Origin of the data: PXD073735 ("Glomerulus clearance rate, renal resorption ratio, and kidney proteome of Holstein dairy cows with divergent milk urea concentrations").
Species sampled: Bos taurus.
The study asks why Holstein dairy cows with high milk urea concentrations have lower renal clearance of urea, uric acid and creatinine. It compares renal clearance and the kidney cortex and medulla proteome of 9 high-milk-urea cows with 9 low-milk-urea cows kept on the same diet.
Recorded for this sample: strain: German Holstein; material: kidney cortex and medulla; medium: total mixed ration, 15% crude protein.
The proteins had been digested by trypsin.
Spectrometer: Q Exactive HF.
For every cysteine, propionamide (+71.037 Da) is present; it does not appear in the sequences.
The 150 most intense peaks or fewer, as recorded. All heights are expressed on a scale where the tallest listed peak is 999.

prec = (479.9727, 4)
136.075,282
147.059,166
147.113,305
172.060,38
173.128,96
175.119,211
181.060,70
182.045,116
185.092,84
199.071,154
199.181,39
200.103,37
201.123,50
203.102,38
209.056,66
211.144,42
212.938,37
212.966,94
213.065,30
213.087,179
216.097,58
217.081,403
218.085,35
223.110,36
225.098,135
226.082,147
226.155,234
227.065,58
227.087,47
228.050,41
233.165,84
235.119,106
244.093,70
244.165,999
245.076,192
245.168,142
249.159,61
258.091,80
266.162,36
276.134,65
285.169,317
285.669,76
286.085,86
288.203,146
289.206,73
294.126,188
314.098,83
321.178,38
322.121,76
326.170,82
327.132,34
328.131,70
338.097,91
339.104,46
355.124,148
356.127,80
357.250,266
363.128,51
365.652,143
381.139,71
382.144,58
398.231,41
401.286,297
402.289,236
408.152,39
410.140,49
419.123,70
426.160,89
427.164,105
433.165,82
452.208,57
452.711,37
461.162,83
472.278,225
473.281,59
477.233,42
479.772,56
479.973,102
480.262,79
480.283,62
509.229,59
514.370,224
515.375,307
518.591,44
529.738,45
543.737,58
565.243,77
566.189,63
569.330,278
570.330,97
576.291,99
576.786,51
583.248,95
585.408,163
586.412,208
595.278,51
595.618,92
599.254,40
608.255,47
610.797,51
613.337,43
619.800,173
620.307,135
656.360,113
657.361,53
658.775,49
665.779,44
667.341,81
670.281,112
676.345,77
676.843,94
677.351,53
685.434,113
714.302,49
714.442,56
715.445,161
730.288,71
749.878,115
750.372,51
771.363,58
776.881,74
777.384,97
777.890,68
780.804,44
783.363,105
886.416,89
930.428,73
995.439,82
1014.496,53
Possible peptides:
* N[Deamidated]ECFLSHKDDSPDLPK [fairly confident]
Formula: C82H125N21O30S | Precursor error: -0.3 ppm | Protein match: Albumin (ALB, P02769)
What each peak is: 147.113 (y(1)), 217.081 (a(2)), 218.085 (a(2) M+1), 226.155 (y(2)-H2O), 227.065 (b(2)-H2O), 228.050 (b(2)-NH3), 244.165 (y(2)), 245.076 (b(2)), 245.168 (y(2) M+1), 285.169 (y(5)^2), 285.669 (y(5)^2 M+1), 326.170 (int PDL), 357.250 (y(3)), 419.123 (b(3)), 472.278 (y(4)), 473.281 (y(4) M+1), 479.973 (precursor^4), 565.243 (b(9)-NH3^2), 566.189 (b(4)), 569.330 (y(5)), 570.330 (y(5) M+1), 576.291 (y(10)^2), 610.797 (y(11)-H2O^2), 619.800 (y(11)^2), 620.307 (y(11)^2 M+1), 656.360 (y(6)), 657.361 (y(6) M+1), 665.779 (b(11)-H2O^2), 667.341 (y(12)-H2O^2), 676.345 (y(12)^2), 676.843 (y(12)^2 M+1), 714.302 (b(12)-H2O^2), 749.878 (y(13)^2), 780.804 (b(13)^2), 886.416 (y(8)), 1014.496 (y(9))